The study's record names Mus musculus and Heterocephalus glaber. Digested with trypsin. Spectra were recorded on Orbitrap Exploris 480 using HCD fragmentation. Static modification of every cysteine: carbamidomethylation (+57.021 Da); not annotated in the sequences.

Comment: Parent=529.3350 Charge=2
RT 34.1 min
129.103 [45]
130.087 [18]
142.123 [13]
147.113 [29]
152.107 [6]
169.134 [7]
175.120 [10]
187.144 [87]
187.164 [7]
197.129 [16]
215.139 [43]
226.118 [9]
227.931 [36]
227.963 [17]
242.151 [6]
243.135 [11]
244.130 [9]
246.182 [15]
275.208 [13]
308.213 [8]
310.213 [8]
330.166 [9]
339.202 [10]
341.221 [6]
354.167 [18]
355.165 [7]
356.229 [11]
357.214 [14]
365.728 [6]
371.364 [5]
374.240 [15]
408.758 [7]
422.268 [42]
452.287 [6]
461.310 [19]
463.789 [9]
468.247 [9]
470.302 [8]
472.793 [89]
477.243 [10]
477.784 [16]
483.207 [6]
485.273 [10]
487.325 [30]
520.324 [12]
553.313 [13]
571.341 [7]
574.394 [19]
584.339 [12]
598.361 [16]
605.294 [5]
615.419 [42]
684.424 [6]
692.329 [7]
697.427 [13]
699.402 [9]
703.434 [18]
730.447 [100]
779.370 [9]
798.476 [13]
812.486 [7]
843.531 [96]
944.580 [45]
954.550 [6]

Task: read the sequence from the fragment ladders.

The precursor, m/z 529.3350 with charge state 2+, has neutral mass 1056.655 Da.

y ions in order from the C-terminus, measured from water plus a proton (19.018):
y1 147.113: +128.095 = K
y2 246.182: +99.069 = V
y3 374.240: +128.058 = Q
y4 487.325: +113.085 = L/I
y5 615.419: +128.094 = K
y6 730.447: +115.028 = D
y7 843.531: +113.084 = L/I
y8 944.580: +101.049 = T
Subtract the last y ion from the whole peptide (MH+): 113.08 = L/I

b ladder as read from the N-terminus, with a proton (1.007) as the base:
b2 215.139: +214.132 = perhaps L/I + T (order unknown)
b? 571.341: +356.202 = a gap (residues unknown)
b? 684.424: +113.083 = L/I
b? 812.486: +128.062 = Q
MH+ less water exceeds the last b ion by 227.17, corresponding to perhaps K + V (order unknown)

Matched peptide: LTLDKLQVK. Calculated mass: 1056.654 Da. The mass differences alone cannot distinguish L from I.

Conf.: 0.99
Peak identities: 129.103 = y1-H2O; 130.087 = y1-NH3; 147.113 = y1; 187.144 = a2; 197.129 = b2-H2O; 215.139 = b2; 242.151 = internal-LQ; 244.130 = internal-DK; 246.182 = y2; 308.213 = y5^2; 310.213 = b3-H2O; 330.166 = internal-TLD; 341.221 = internal-LQV; 356.229 = y3-H2O; 357.214 = y3-NH3; 365.728 = y6^2; 374.240 = y3; 422.268 = y7^2; 463.789 = y8-H2O^2; 470.302 = y4-NH3; 472.793 = y8^2; 485.273 = internal-DKLQ; 487.325 = y4; 520.324 = prec-H2O^2; 571.341 = b5; 615.419 = y5; 684.424 = b6; 730.447 = y6; 812.486 = b7; 843.531 = y7; 944.580 = y8